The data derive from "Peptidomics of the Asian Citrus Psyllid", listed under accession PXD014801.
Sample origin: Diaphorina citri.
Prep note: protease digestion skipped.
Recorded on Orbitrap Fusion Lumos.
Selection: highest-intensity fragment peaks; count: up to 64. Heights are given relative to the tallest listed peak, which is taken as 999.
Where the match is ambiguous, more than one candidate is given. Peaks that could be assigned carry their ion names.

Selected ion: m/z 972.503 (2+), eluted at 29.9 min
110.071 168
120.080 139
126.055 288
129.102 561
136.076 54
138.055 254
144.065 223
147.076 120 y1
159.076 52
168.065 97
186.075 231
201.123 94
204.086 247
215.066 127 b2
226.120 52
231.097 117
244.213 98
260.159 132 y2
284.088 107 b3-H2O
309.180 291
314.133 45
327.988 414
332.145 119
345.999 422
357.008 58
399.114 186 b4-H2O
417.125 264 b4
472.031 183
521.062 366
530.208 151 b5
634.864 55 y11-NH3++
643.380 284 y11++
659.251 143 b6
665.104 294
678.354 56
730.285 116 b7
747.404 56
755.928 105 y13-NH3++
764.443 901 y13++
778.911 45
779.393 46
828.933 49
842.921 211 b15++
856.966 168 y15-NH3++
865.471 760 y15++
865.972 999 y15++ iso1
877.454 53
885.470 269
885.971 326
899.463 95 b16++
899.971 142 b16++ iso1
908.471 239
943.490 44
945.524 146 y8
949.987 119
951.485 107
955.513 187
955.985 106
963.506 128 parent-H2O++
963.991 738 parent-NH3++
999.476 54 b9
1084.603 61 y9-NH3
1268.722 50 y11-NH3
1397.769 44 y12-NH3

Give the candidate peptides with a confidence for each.
[Acetyl]-GDSDLEAIRAKRMAQIQ (99%)

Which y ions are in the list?
y1, y2, y8, y11, y13 and y15.

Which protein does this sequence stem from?
Programmed cell death protein 5 isoform X1 (LOC103505406, A0A3Q0IK12), residues 2 to 18.

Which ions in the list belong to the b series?
b2, b4, b5, b6, b7, b9, b15 and b16.

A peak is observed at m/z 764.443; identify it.
The peak at m/z 764.443 is the ion y13++, which here means the last 13 residues (LEAIRAKRMAQIQ), charge 2+.